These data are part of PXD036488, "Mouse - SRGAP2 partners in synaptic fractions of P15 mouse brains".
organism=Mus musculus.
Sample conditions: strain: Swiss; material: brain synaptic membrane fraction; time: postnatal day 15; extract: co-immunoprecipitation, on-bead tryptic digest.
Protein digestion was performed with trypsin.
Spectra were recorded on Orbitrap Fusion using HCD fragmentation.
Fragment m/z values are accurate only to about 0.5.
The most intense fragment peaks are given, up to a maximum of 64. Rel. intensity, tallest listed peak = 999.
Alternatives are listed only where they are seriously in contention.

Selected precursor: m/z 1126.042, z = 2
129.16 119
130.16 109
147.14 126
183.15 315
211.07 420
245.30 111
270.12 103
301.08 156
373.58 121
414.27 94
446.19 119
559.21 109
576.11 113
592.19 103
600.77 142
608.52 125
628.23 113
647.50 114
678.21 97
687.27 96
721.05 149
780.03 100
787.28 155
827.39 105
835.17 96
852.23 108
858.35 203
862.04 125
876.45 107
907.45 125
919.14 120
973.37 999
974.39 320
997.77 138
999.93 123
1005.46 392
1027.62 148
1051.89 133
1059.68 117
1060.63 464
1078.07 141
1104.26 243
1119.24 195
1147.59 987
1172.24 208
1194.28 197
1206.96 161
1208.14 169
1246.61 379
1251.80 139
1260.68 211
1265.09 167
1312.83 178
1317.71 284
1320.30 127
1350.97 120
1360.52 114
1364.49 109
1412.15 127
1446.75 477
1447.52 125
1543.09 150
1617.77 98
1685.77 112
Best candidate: VFSGGEDLEAVSSPPTSESLSR (90%)
Elemental formula: C95H151N25O38 | Theoretical neutral mass: 2250.0652 Da | Protein's organism: Mus musculus | Measured neutral mass: 2250.069 Da
Assigned peaks:
m/z 678.21: y6
m/z 876.45: y8
m/z 973.37: y9
m/z 1060.63: y10
m/z 1147.59: y11
m/z 1246.61: y12
m/z 1317.71: y13
m/z 1446.75: y14
m/z 1005.46: b10
m/z 559.21: b6-18
m/z 787.28: b8-18
m/z 1260.68: b13-18
m/z 974.39: y9 M+1